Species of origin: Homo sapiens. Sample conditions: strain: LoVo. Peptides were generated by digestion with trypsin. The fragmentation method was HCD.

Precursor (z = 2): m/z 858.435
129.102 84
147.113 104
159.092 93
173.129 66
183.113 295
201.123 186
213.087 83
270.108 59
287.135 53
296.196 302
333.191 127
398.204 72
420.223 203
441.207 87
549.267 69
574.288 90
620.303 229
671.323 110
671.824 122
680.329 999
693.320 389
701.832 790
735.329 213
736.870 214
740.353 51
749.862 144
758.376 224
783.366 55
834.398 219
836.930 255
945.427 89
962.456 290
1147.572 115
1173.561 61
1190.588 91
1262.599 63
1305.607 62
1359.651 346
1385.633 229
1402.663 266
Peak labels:
y1-H2O: 129.102
y1: 147.113
imm(W): 159.092
a2: 173.129
b2-H2O: 183.113
b2: 201.123
int. PD: 213.087
int. PDG: 270.108
b3-H2O: 296.196
y2: 333.191
y3: 420.223
int. PDGK[+43.0058]: 441.207
y4: 549.267
y5: 620.303
y12-NH3^2: 693.320
y12^2: 701.832
y6: 735.329
y13-NH3^2: 749.862
y13^2: 758.376
y7: 834.398
y8-NH3: 945.427
y8: 962.456
y10-NH3: 1173.561
y10: 1190.588
y11: 1305.607
y12-NH3: 1385.633
y12: 1402.663
Suggested sequence: VTLPDGK[+43.0058]QVDAESWK, 0.50 / [+43.0058]-VTLPDGKQVDAESWK, 0.50
Protein match: Threonine--tRNA ligase 1, cytoplasmic (TARS1, P26639)
Taxon: Homo sapiens